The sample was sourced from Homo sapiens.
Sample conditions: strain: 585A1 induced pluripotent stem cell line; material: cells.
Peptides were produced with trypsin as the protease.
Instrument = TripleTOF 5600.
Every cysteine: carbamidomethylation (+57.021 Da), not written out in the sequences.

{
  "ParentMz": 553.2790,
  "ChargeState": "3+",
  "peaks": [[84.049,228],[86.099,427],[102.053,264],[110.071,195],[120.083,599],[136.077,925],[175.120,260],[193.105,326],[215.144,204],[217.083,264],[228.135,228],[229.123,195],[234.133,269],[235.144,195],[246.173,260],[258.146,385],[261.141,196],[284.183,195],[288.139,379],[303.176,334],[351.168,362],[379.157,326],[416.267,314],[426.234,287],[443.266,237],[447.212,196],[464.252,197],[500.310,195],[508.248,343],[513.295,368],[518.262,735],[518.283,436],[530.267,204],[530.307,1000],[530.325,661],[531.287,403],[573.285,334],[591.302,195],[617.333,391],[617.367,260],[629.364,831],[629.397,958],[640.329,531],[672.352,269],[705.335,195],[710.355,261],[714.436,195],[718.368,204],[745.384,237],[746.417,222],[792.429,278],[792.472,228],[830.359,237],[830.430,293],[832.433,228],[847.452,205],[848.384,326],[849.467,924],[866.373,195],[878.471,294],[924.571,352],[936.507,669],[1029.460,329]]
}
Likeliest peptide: TGGYLTESGYVNLQR
Probability: 99%
Formula: C72H112N20O25
Calculated monoisotopic mass: 1656.8107 Da
Precursor error: +2.7 ppm
Intensity explained: 38%
Bonds covered: 9 of 14
Source protein: 5'-3' exoribonuclease 2 (XRN2, Q9H0D6)
Protein positions: 374-388
Species: Homo sapiens
Neutral mass: 1656.815 Da
Order not shown by the fragments: T1-Y4, L5-E7
Explained peaks: L/I immonium 86.099, E immonium 102.053, Y immonium 136.077, y(1) 175.120, y(2) 303.176, a(4) 351.168, b(4) 379.157, y(3) 416.267, y(4) 530.307, y(5) 629.364, y(11)^2 640.329, y(6) 792.429, y(7)-17 832.433, b(9)-18 848.384, y(7) 849.467, b(9) 866.373, y(8) 936.507, b(10) 1029.460